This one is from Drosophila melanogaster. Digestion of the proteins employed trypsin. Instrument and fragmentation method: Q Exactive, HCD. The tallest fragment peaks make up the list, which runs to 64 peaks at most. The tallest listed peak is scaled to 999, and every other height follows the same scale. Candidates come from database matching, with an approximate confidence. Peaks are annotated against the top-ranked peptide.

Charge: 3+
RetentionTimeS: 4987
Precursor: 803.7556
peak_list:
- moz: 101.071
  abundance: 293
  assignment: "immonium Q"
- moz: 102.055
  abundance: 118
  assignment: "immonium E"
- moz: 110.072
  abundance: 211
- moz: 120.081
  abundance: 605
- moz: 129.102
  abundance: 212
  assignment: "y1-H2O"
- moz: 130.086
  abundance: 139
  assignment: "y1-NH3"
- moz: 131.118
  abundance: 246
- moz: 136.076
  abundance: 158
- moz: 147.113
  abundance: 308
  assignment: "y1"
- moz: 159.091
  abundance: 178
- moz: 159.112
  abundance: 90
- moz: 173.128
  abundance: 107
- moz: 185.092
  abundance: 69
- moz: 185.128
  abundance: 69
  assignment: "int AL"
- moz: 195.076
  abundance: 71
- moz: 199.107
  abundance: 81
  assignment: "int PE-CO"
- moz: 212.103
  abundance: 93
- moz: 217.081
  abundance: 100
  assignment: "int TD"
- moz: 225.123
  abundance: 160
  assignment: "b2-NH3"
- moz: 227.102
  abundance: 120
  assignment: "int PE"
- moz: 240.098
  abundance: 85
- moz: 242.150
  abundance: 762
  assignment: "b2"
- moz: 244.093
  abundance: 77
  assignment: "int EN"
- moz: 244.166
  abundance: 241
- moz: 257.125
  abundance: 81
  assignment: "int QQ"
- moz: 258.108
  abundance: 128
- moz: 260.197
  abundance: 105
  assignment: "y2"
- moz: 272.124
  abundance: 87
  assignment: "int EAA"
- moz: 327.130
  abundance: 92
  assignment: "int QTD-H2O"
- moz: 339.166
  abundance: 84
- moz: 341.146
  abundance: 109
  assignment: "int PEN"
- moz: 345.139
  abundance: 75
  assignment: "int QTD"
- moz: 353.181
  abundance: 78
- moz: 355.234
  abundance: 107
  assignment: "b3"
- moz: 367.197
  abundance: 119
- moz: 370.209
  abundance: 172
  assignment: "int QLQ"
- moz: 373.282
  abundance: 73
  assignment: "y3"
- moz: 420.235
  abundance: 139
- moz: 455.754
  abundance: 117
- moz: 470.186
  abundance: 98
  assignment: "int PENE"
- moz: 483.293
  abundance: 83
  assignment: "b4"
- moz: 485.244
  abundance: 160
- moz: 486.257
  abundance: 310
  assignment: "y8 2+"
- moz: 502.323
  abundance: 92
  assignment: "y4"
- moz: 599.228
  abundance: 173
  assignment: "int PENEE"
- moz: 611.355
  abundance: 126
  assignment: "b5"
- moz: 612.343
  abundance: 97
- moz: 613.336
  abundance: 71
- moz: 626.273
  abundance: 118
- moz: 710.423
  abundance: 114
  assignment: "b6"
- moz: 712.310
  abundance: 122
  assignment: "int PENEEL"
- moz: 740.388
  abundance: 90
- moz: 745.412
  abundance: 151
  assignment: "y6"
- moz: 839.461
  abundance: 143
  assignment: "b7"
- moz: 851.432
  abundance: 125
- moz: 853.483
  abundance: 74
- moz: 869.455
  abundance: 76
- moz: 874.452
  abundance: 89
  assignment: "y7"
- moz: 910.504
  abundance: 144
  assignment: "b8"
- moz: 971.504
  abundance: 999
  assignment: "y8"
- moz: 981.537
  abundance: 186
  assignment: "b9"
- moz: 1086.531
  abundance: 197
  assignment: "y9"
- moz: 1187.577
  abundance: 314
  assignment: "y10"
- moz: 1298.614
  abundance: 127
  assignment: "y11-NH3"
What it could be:
#1 LQLQQVEAALQTDPENEELLK: 0.99
Formula: C104H173N27O38
Calculated monoisotopic mass: 2408.2435 Da
Explained intensity: 65%
Bonds covered: 17 of 20
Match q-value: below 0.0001
Taxon: Drosophila melanogaster
Order not fixed by the main ion series: L1-Q2, L10-Q11, N16-E17